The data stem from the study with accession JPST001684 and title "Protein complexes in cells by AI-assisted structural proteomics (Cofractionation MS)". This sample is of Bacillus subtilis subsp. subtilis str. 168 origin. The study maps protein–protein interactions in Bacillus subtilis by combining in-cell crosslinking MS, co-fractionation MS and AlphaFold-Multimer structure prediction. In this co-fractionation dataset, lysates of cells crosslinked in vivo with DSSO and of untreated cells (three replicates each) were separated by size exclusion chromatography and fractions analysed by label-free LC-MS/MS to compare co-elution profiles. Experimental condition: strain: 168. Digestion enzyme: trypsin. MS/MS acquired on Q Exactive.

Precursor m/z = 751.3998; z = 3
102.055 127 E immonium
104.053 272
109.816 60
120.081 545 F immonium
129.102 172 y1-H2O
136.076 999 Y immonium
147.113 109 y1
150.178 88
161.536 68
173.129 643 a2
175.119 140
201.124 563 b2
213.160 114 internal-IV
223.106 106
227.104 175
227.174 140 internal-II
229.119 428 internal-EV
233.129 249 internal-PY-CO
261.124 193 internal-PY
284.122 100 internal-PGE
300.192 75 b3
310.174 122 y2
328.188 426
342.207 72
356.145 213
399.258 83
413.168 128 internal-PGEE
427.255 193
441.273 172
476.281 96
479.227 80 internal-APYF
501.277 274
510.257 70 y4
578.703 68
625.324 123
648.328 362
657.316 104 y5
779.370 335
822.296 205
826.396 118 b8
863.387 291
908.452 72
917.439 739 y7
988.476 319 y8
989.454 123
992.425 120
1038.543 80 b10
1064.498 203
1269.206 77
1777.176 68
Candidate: SIVNPGEEVIILAPYFAEYK [very strong]
Calculated mass: 2251.1776 Da
Precursor mass error: -0.0 ppm
Explained intensity: 58%
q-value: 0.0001
Protein match: Putative aspartate aminotransferase YhdR (yhdR, O07587)
Residues: 116-135
Precursor neutral mass: 2251.178 Da